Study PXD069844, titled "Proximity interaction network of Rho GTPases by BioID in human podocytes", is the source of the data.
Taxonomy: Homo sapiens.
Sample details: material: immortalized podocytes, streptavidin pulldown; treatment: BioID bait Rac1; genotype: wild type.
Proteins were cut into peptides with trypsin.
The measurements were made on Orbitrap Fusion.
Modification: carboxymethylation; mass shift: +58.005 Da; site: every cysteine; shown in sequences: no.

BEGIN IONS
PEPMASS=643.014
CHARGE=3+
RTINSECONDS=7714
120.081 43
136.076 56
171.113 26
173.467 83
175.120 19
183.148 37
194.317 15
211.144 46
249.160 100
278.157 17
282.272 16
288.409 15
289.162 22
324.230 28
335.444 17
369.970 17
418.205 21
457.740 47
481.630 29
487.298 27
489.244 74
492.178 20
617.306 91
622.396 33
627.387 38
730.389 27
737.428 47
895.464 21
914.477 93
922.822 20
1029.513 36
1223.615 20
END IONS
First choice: YIPLIQGIDPSLQAENR
Conf.: confident, 99%
Modifications: none
Calculated monoisotopic mass: 1926.0211 Da
Matched intensity: 65%
Backbone bonds with an ion: 9 of 16
Protein: Disco-interacting protein 2 homolog A (DIP2A, Q14689)
Protein's organism: Homo sapiens
Measured neutral mass: 1926.020 Da
Stretches of unproven order: Y1-L4, I5-I8, P10-S11
Ion assignments:
a2 249.160
y8 914.477
y5 617.306
y4 489.244
imm(Y) 136.076
y8++ 457.740
internal IP 211.144
internal IP-CO 183.148
y9 1029.513
internal PLIQGI 622.396
internal IPL 324.230
y6 730.389
b4 487.298
internal GI 171.113
y2 289.162
y3 418.205
y1 175.120